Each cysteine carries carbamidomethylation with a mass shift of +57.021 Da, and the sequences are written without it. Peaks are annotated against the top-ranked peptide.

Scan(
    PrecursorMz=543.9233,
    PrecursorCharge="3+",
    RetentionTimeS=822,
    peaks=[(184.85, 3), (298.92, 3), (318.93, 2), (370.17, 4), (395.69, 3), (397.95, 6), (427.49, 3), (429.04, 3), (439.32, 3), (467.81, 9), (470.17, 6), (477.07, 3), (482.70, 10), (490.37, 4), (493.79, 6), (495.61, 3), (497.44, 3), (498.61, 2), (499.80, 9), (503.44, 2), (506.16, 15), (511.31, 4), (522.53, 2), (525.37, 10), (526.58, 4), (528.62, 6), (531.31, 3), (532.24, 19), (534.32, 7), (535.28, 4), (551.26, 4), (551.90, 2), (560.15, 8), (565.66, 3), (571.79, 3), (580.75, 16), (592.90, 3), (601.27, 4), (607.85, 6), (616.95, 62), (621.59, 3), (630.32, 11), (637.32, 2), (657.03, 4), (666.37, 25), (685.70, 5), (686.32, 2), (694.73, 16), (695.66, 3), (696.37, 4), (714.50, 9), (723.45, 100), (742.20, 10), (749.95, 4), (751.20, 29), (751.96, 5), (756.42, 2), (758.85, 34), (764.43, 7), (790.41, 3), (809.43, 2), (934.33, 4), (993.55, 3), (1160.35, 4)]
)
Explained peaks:
| m/z | ion |
|---|---|
| 429.04 | y4 |
| 482.70 | y13 3+ |
| 495.61 | y9 2+ |
| 497.44 | b9 2+ |
| 499.80 | b14 3+ |
| 511.31 | b5 |
| 560.15 | y10 2+ |
| 601.27 | b11 2+ |
| 616.95 | y11 2+ |
| 637.32 | y6 |
| 666.37 | y12 2+ |
| 714.50 | y13-H2O 2+ |
| 723.45 | y13 2+ |
| 758.85 | y14 2+ |
| 993.55 | b9 |
What it could be:
* IANVIEHTDHAASHD	probable
PTMs: none
Calculated mass: 1628.7543 Da
Error: -3.8 ppm
Bond coverage: 9 of 14
Taxon: Akkermansia muciniphila
Residues the ladder does not order: H7-D9, H10-A11, A12-H14

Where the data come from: Source species: Akkermansia muciniphila ATCC BAA-835. Sample details: strain: Muc T (ATCC BAA-835); material: cells; genotype: wild type; medium: basal medium with 0.5% purified mucin; time: 15 h. The proteins underwent trypsin digestion. How were the spectra acquired? On LTQ Orbitrap, using CID. Fragment m/z values are accurate only to about 0.5.